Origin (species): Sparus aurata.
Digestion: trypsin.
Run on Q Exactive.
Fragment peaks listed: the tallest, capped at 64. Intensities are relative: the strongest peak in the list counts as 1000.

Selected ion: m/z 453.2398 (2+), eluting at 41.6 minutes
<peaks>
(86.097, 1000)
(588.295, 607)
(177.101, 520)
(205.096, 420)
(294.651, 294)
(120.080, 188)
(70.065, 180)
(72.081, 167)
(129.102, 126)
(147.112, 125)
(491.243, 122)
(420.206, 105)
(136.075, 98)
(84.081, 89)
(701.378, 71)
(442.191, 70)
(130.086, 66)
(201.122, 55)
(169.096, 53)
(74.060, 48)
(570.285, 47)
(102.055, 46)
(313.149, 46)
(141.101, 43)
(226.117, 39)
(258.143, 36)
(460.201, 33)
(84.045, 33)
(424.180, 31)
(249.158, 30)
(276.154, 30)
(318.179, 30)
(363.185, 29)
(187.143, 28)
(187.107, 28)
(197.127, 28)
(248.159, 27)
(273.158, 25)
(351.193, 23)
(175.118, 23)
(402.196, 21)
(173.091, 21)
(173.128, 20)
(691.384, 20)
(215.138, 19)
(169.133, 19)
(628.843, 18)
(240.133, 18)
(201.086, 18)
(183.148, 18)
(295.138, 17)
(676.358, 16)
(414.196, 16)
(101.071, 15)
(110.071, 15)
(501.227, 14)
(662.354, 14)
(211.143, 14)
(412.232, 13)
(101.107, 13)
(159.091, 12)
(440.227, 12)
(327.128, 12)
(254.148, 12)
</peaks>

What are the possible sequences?
GFLPAGSEK (0.99)

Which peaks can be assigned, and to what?
86.097 (immonium L/I) | 588.295 (y6) | 177.101 (a2) | 205.096 (b2) | 294.651 (y6^2) | 120.080 (immonium F) | 70.065 (immonium P) | 129.102 (y1-H2O) | 147.112 (y1) | 491.243 (y5) | 420.206 (y4) | 84.081 (immonium K-NH3) | 701.378 (y7) | 442.191 (int. PAGSE) | 130.086 (y1-NH3) | 169.096 (int. PA) | 570.285 (y6-H2O) | 102.055 (immonium E) | 313.149 (int. PAGS) | 141.101 (int. PA-CO) | 226.117 (int. PAG) | 258.143 (y2-H2O) | 84.045 (immonium E-H2O) | 276.154 (y2) | 318.179 (b3) | 363.185 (y3) | 351.193 (y7^2) | 402.196 (y4-H2O) | 183.148 (int. LP-CO) | 211.143 (int. LP) | 101.107 (immonium K)

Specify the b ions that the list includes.
b2 and b3.

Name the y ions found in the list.
y1, y2, y3, y4, y5, y6 and y7.

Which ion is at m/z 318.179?
m/z 318.179 is due to b3, that is, the first 3 residues (GFL), charge 1+.

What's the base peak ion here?
m/z 86.097 is immonium L/I: the immonium ion of leucine or isoleucine.